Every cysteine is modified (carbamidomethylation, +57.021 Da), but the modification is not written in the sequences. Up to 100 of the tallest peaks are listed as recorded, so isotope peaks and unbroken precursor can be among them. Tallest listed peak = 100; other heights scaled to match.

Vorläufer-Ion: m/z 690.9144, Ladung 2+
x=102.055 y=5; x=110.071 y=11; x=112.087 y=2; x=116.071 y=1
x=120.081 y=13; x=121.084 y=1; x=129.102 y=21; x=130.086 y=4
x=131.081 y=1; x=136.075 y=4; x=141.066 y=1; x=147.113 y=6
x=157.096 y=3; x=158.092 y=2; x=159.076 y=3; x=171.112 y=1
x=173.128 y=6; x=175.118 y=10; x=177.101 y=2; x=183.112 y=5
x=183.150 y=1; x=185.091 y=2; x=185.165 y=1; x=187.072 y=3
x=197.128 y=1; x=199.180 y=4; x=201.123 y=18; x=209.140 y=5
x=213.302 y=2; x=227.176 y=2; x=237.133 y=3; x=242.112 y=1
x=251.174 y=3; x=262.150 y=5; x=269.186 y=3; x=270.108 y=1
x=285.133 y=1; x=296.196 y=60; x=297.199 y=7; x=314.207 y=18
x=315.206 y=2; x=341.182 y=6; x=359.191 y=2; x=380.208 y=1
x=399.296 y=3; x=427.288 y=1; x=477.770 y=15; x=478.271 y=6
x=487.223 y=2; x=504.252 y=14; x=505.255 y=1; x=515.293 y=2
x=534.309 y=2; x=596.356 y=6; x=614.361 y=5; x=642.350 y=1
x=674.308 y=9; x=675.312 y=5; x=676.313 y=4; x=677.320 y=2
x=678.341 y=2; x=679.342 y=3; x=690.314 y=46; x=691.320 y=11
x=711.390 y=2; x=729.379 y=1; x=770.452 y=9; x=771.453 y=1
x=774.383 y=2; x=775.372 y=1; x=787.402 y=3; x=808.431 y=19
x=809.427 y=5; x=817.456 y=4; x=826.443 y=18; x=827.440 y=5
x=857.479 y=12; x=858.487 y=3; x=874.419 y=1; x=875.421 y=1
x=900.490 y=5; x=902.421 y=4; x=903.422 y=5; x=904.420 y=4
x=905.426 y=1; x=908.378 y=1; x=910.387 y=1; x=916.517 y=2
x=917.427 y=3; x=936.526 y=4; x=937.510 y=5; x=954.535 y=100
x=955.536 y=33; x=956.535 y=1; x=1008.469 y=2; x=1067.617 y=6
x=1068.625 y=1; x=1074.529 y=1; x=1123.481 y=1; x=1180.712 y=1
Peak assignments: 147.113 y1 | 359.191 y3 | 515.293 y4 | 614.361 y5 | 770.452 y7 | 857.479 y8 | 954.535 y9 | 477.770 y9^2 | 1067.617 y10 | 534.309 y10^2 | 1180.712 y11 | 201.123 b2 | 314.207 b3 | 427.288 b4 | 129.102 y1-H2O | 130.086 y1-NH3 | 341.182 y3-H2O | 596.356 y5-H2O | 936.526 y9-H2O | 937.510 y9-NH3 | 183.112 b2-H2O | 296.196 b3-H2O | 173.128 a2 | 399.296 a4 | 157.096 int GV | 185.091 int PS | 199.180 int LL-CO | 227.176 int LL | 242.112 int PSG | 112.087 Imm-R-NH3 | 297.199 b3-H2O iso1 | 478.271 y9^2 iso1 | 771.453 y7 iso1 | 858.487 y8 iso1 | 955.536 y9 iso1 | 956.535 y9 iso2 | 1068.625 y10 iso1
Proposed peptides:
* LSLLPSGVVRPDK - firm, 99%
PTMs: none; Elemental formula: C62H109N17O18; Theoretical neutral mass: 1379.8136 Da; Share of listed intensity explained: 57%; Bond coverage: 9 of 12; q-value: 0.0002; Observed mass: 1379.814 Da

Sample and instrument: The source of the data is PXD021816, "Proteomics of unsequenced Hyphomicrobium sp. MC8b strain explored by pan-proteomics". Sample: Hyphomicrobium sp. MC8b. Differential label-free shotgun proteomics of the unsequenced dichloromethane-degrading bacterium Hyphomicrobium sp. MC8b grown with dichloromethane or methanol as sole carbon source (five biological replicates each in the study), searched against a pan-proteome database of 13 Hyphomicrobium genomes. The aim was to identify proteins needed for dichloromethane degradation, notably the DcmA dehalogenase. Proteins were subjected to digestion with trypsin. Recorded on Q Exactive HF.